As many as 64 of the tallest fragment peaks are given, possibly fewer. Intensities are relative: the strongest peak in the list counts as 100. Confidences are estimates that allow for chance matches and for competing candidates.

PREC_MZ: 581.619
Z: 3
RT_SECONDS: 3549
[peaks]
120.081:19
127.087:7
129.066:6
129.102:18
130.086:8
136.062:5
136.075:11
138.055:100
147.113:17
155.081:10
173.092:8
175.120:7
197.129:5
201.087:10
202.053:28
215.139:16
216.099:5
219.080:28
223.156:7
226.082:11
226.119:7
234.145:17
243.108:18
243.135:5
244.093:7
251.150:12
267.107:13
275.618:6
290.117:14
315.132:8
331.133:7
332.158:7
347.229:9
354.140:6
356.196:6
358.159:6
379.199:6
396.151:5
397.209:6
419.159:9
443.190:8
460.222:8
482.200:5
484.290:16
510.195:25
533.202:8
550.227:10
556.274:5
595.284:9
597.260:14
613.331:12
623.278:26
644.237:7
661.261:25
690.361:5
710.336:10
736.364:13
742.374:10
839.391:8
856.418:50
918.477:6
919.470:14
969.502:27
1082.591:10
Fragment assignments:
| m/z | ion |
|---|---|
| 147.113 | y1 |
| 234.145 | y2 |
| 347.229 | y3 |
| 484.290 | y4 |
| 613.331 | y5 |
| 742.374 | y6 |
| 856.418 | y7 |
| 969.502 | y8 |
| 1082.591 | y9 |
| 219.080 | b2 |
| 290.117 | b3 |
| 419.159 | b4 |
| 533.202 | b5 |
| 661.261 | b6 |
| 129.102 | y1-H2O |
| 130.086 | y1-NH3 |
| 839.391 | y7-NH3 |
| 155.081 | b2-CH4SO |
| 226.119 | b3-CH4SO |
| 597.260 | b6-CH4SO |
| 644.237 | b6-NH3 |
| 315.132 | AEN internal |
| 356.196 | NQL internal |
| 396.151 | EEH internal |
| 443.190 | AENQ internal |
| 510.195 | NEEH internal |
Interpretation: AM[Oxidation]AENQLINEEHISK
ID confidence: 0.99
Modifications: oxidation on M2
Calculated monoisotopic mass: 1741.8305 Da
Bond coverage: 13 of 14
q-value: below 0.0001
Neutral mass: 1741.835 Da
Residues the ladder does not order: A1-M2

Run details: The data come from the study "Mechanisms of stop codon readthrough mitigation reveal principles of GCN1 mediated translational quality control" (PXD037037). The study's record names Caenorhabditis elegans and Homo sapiens. Digestion was done with trypsin. Acquisition details: instrument Q Exactive HF, fragmentation HCD.